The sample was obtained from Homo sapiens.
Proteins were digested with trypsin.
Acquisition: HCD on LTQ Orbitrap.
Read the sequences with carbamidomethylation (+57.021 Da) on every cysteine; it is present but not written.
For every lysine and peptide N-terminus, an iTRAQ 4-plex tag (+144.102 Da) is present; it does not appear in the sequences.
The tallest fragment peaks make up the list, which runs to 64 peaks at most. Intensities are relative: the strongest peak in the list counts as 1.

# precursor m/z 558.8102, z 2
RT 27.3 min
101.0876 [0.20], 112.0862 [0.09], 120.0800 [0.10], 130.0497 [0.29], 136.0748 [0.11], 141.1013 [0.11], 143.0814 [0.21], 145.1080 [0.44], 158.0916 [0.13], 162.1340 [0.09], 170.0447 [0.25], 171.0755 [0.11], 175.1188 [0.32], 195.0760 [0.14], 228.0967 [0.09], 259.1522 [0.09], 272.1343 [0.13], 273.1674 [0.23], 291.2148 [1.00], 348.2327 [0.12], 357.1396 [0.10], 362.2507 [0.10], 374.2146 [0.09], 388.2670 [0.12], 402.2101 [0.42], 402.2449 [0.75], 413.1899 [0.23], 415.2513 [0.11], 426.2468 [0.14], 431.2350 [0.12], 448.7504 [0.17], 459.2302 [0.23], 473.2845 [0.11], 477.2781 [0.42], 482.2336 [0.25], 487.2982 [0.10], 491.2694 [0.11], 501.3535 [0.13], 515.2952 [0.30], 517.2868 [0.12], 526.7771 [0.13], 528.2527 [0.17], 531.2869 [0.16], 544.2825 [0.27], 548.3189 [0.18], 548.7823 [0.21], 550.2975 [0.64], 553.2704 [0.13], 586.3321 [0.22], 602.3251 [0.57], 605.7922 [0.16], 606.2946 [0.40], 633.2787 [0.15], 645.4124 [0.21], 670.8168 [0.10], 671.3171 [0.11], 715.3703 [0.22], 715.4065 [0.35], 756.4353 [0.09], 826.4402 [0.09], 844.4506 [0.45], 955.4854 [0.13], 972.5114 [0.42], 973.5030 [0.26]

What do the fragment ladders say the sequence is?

The precursor sits at m/z 558.8102 with charge 2+, so the neutral mass is 1115.606 Da.

y series read C-terminus first; origin at water plus a proton (19.018):
y1 175.1188: +156.1010 = R
y3 402.2449: +227.1261 = possibly A + R, or L/I + N, or Q + V
y4 531.2869: +129.0420 = E
y5 602.3251: +71.0382 = A
y6 715.4065: +113.0814 = L/I
y7 844.4506: +129.0441 = E
Spacing between the final y ion and MH+: 272.16 = Q with the terminal +144.10

Beginning at a proton (1.007), read the b ions from the N-terminus:
b1 273.1674: +272.1601 = Q with the terminal +144.10
b2 402.2101: +129.0427 = E
b3 515.2952: +113.0851 = L/I
b4 586.3321: +71.0369 = A
b5 715.3703: +129.0382 = E
MH+ - H2O - last b ion: 383.23 = residues left unassigned

Combined: QELAE<gap 227.1261>R. These steps give only the mass of each gap. Mass does not tell L from I, so L stands for either.

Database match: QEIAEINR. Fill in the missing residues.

- IN: calculated 227.127, observed 227.1261
Calculated mass 1115.606 Da; observed 1115.606 Da.

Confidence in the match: almost certain, 99%
Interpreted peaks: y1 at 175.12 | y3 at 402.24 | y4 at 531.29 | y5 at 602.33 | y6 at 715.41 | y7 at 844.45 | b1 at 273.17 | b2 at 402.21 | b3 at 515.30 | b4 at 586.33 | b5 at 715.37 | y1-NH3 at 158.09 | y2-NH3 at 272.13 | y7-H2O at 826.44 | a2 at 374.21 | a3 at 487.30 | precursor-NH3 2+ at 550.30 | imm R-NH3 at 112.09 | whole tag at 145.11